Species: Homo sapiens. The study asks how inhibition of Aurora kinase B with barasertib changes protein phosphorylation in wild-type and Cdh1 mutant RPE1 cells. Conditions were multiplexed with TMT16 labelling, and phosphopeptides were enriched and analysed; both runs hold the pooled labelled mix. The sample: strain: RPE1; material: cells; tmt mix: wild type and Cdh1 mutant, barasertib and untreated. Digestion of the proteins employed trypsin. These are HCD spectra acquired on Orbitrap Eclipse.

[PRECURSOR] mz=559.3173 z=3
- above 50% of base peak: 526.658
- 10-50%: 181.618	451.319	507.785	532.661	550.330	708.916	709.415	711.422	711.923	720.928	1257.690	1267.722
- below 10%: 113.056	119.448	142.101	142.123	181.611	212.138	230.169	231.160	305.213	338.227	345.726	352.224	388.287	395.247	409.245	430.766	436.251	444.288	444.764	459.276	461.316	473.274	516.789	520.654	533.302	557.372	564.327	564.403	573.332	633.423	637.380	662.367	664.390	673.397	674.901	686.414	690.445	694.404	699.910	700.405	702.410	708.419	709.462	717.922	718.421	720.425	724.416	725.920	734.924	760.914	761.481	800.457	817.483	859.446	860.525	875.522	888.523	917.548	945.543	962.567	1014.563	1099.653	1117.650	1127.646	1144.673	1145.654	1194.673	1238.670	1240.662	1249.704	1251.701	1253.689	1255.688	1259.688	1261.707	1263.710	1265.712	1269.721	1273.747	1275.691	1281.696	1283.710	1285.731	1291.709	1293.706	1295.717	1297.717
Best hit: [+304.2071]-RLENAGS[+79.9663]LK[+304.2071] - 99%
PTMs: a TMTpro tag on the N-terminus, phosphorylation on S7 and a TMTpro tag on K9
Chemical formula: C57[13C]14H125N16[15N]4O23P
Theoretical neutral mass: 1674.9315 Da
Precursor mass error: -0.9 ppm
Bond coverage: 7 of 8
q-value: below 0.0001
From protein: Myosin light chain kinase, smooth muscle (MYLK, Q15746)
Protein positions: 1611-1619
Protein's organism: Homo sapiens
Stretches of unproven order: L2-E3
Ions assigned: 451.319 [y1], 564.403 [y2], 461.316 [b1], 231.160 [b1^2+], 352.224 [b3^2+], 817.483 [b4], 409.245 [b4^2+], 888.523 [b5], 444.764 [b5^2+], 945.543 [b6], 473.274 [b6^2+], 633.423 [y3-H3PO4], 690.445 [y4-H3PO4], 345.726 [y4-H3PO4^2+], 761.481 [y5-H3PO4], 875.522 [y6-H3PO4], 1117.650 [y8-H3PO4], 557.372 [b2-NH3], 686.414 [b3-NH3], 800.457 [b4-NH3], 436.251 [b5-NH3^2+], 1014.563 [b7-H3PO4], 507.785 [b7-H3PO4^2+], 1127.646 [b8-H3PO4], 564.327 [b8-H3PO4^2+], 860.525 [a5], 917.548 [a6], 526.658 [parent-H3PO4^3+], 305.213 [cleaved tag]